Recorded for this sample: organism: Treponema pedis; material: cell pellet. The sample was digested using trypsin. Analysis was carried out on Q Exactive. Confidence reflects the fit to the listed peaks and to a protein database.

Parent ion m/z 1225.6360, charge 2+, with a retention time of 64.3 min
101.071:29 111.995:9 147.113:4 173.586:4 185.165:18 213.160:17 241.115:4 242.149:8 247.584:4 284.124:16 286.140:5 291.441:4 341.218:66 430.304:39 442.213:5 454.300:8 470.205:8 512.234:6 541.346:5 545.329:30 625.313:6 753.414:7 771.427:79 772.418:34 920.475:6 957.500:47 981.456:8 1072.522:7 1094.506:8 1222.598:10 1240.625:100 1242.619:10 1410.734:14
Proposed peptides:
1. VLQISDNNGVAVPADWPEN(deam)GLIK | confident, 99%
Modified residues: deamidation on N19
Formula: C109H172N28O36
Mass error: +3.5 ppm
Explained intensity: 83%
Bonds covered: 11 of 22
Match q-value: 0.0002
Protein match: Peroxiredoxin (TPE_2589, S6A545)
Position in protein: 176-198
Precursor neutral mass: 2449.257 Da
Order not fixed by the main ion series: V1-L2, S5-V10, A11-V12, P13-A14, P17-E18, G20-I22
Fragment matches: 101.071: immonium Q | 147.113: y1 | 185.165: a2 | 213.160: b2 | 242.149: internal-LQ | 284.124: internal-PAD | 286.140: internal-N(deam)GL | 341.218: b3 | 430.304: y4 | 454.300: b4 | 470.205: internal-PADW | 512.234: internal-PEN(deam)GL | 545.329: y5 | 753.414: y7-H2O | 771.427: y7 | 957.500: y8 | 1072.522: y9 | 1222.598: y11-H2O | 1240.625: y11 | 1410.734: y13